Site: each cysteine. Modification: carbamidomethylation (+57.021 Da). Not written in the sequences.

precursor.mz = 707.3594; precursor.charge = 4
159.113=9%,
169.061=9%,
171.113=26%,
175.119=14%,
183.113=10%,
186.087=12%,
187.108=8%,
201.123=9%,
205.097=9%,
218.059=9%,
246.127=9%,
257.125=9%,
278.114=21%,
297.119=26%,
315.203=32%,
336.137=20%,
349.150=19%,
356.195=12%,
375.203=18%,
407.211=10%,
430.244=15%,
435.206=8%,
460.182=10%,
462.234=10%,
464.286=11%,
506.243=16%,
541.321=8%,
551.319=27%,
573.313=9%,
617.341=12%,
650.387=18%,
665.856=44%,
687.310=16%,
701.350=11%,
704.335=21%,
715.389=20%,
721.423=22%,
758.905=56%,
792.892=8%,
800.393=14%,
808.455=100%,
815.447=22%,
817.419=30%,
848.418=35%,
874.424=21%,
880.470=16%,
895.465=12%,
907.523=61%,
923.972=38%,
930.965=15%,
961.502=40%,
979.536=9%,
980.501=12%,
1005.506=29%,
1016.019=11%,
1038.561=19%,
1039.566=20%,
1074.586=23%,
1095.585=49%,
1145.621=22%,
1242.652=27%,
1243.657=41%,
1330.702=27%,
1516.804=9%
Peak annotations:
175.119: y1 +R
541.321: y4 +HTK
701.350: y5 +C
848.418: y6 +F
961.502: y7 +I
1074.586: y8 +I
1145.621: y9 +A
573.313: y9++
1330.702: y11 +GQ
665.856: y11++
715.389: y12++ +V
1516.804: y13 +S
758.905: y13++
815.447: y14++ +I
895.465: y15++ +C
923.972: y16++ +G
1005.506: y17++ +Y
278.114: b2 +YN
349.150: b3 +A
462.234: b4 +I
704.335: b6 +QN
817.419: b7 +I
687.310: b6-NH3
800.393: b7-NH3
159.113: internal SV-CO
183.113: internal IS-H2O
186.087: internal NA
187.108: internal SV
201.123: internal IS
218.059: internal GC
257.125: internal GQA
356.195: internal IQN
Leading candidate: YNAIQNIYGCISVGQAIIFCHTKR
Match probability: 0.99
PTMs: only the fixed ones
Molecular formula: C125H196N36O35S2
Calculated mass: 2825.4105 Da
Mass error: -0.7 ppm
Matched intensity: 47%
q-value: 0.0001
Measured neutral mass: 2825.408 Da
Stretches of unproven order: Y1-N2, Q5-N6, G14-Q15, H21-K23
Probably co-isolated: AVFGMVSAVSGFIK (2+), giving b2 171.113, b4 375.203, y4 464.286, b5 506.243, y5 551.319, y6 650.387, y7 721.423, y8 808.455, y9 907.523, y10 1038.561, y11 1095.585, y12 1242.652

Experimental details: The sample was obtained from Drosophila melanogaster. Ovaries lysed in SDS, acetone precipitated, urea denatured, reduced, alkylated, trypsin digested; biotinylated peptides enriched on streptavidin beads and eluted with acetonitrile/TFA; label-free LC-MS/MS on Orbitrap Eclipse. Sample details: material: ovary; genotype: transgenic Zucchini-TurboID; treatment: bait: Zucchini-TurboID; extract: streptavidin-enriched biotinylated peptides. Enzyme: trypsin. Fragmentation was carried out by HCD, with Orbitrap Eclipse as the instrument.